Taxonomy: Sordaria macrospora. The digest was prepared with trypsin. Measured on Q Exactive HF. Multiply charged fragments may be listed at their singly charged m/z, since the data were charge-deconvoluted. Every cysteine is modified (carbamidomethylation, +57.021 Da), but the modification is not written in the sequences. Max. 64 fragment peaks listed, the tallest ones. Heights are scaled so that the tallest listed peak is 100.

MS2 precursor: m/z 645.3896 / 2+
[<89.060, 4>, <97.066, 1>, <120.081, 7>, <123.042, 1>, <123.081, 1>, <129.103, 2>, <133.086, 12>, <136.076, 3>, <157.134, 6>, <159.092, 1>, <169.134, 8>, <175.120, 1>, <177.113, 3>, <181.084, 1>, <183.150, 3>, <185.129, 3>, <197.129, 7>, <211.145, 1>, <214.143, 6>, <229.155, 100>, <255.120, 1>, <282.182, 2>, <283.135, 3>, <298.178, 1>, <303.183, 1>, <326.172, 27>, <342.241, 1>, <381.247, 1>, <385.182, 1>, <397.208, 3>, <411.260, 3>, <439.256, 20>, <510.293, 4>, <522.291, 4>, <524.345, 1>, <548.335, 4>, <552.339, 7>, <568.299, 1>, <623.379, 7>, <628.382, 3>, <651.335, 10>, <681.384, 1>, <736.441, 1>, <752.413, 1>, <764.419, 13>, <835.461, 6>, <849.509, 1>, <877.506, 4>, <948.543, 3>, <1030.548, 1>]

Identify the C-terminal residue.
That is leucine or isoleucine (L/I).

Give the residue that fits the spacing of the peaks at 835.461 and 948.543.
Gap: 113.082 | Match: leucine or isoleucine (L/I) | Residue mass: 113.084

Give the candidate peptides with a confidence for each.
ALPVEPVELLPL, 0.99

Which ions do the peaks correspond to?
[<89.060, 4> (?), <97.066, 1> (?), <120.081, 7> (?), <123.042, 1> (?), <123.081, 1> (?), <129.103, 2> (?), <133.086, 12> (?), <136.076, 3> (?), <157.134, 6> (a2), <159.092, 1> (?), <169.134, 8> (int(PV-CO)), <175.120, 1> (?), <177.113, 3> (?), <181.084, 1> (?), <183.150, 3> (?), <185.129, 3> (b2), <197.129, 7> (int(PV)), <211.145, 1> (y2-H2O), <214.143, 6> (?), <229.155, 100> (y2), <255.120, 1> (?), <282.182, 2> (b3), <283.135, 3> (?), <298.178, 1> (?), <303.183, 1> (?), <326.172, 27> (int(PVE)), <342.241, 1> (y3), <381.247, 1> (b4), <385.182, 1> (?), <397.208, 3> (?), <411.260, 3> (?), <439.256, 20> (int(LPVE)), <510.293, 4> (b5), <522.291, 4> (int(PVEPV)), <524.345, 1> (?), <548.335, 4> (?), <552.339, 7> (int(PVELL)), <568.299, 1> (?), <623.379, 7> (?), <628.382, 3> (?), <651.335, 10> (int(PVEPVE)), <681.384, 1> (?), <736.441, 1> (?), <752.413, 1> (?), <764.419, 13> (?), <835.461, 6> (b8), <849.509, 1> (?), <877.506, 4> (?), <948.543, 3> (b9), <1030.548, 1> (?)]